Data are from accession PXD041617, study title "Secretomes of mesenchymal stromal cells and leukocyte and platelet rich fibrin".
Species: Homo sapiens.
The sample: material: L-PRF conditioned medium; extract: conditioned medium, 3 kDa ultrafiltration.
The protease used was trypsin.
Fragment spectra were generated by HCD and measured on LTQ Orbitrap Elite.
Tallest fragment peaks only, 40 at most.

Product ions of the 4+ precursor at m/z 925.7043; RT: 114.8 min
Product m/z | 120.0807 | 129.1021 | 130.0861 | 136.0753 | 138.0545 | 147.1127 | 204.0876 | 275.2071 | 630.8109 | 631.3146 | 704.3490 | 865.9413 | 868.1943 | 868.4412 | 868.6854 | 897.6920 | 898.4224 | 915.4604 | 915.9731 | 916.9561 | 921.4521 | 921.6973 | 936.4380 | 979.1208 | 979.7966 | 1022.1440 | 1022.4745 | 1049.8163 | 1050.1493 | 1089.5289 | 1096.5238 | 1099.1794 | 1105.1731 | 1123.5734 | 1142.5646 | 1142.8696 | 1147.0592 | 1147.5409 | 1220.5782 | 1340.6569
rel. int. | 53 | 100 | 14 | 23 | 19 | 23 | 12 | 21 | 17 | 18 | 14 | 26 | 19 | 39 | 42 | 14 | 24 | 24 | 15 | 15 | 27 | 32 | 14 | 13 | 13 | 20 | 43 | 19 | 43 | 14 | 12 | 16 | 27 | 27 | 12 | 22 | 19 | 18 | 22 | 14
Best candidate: DDNPNLPRLVRPEVDVMC[+57.0215]TAFHDNEETFLKK (90%)
Mods: carbamidomethylation on C18
Formula: C160H251N45O52S2
Calculated monoisotopic mass: 3698.7821 Da
Precursor error: +1.6 ppm
Backbone bonds with an ion: 9 of 30
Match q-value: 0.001
Observed mass: 3698.788 Da
Peaks accounted for: 120.0807 (immonium F), 129.1021 (y1-H2O), 130.0861 (y1-NH3), 147.1127 (y1), 275.2071 (y2), 630.8109 (y10^2+), 631.3146 (y10^2+ isotope), 704.3490 (y11^2+), 865.9413 (b15^2+), 868.1943 (y29^4+), 868.4412 (y29^4+ isotope), 868.6854 (y29^4+ 2nd isotope), 921.4521 (precursor-NH3^4+), 921.6973 (precursor-NH3^4+ isotope), 979.1208 (b25^3+), 1022.1440 (b26^3+), 1022.4745 (b26^3+ isotope), 1123.5734 (y9), 1147.0592 (b20^2+), 1220.5782 (b21^2+)